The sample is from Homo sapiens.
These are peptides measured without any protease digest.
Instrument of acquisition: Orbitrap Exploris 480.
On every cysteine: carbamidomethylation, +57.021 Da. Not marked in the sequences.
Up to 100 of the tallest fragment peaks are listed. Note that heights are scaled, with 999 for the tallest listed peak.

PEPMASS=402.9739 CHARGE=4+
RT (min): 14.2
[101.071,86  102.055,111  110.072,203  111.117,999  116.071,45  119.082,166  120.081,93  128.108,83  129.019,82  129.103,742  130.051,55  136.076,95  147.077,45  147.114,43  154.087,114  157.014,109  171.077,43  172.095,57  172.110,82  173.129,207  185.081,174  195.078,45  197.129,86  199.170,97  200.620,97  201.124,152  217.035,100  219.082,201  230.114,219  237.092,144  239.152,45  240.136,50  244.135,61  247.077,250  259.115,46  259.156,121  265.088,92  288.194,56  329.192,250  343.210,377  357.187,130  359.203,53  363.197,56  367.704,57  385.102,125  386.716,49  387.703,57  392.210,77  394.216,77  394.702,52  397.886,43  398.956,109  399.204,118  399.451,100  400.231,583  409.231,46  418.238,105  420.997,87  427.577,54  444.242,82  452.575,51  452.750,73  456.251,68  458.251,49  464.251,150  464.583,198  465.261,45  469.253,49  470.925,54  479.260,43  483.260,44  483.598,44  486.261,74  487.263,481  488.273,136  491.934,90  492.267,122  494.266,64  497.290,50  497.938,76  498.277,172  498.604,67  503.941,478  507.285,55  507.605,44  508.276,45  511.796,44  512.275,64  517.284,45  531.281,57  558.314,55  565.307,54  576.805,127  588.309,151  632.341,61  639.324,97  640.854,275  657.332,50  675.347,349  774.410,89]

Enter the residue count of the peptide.
Number of residues: 15.

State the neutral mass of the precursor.
1607.866 Da, obtained as 4 × (m/z − 1.00728).

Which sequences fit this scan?
VTQKSYKVSTSGPRA - 0.99

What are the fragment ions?
imm. Q: 101.071
imm. Y: 136.076
y_3^2: 172.110
a_2: 173.129
y_4^2: 200.620
b_2: 201.124
y_5^2: 244.135
y_3: 343.210
y_8^2: 387.703
y_4: 400.231
b_7-H2O^2: 409.231
b_7^2: 418.238
y_12^3: 427.577
y_5-H2O: 469.253
y_5: 487.263
y_14^3: 503.941
b_14^3: 507.285
y_11^2: 576.805
y_6: 588.309
y_12-NH3^2: 632.341
y_12^2: 640.854
y_7-H2O: 657.332
y_7: 675.347
y_8: 774.410

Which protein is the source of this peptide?
Keratin, type II cytoskeletal 8 (KRT8, P05787), residues 5 to 19.

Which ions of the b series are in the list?
b2, b7 and b14.

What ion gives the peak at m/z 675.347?
Identity of m/z 675.347: y_7 - the last 7 residues (STSGPRA), charge 1+.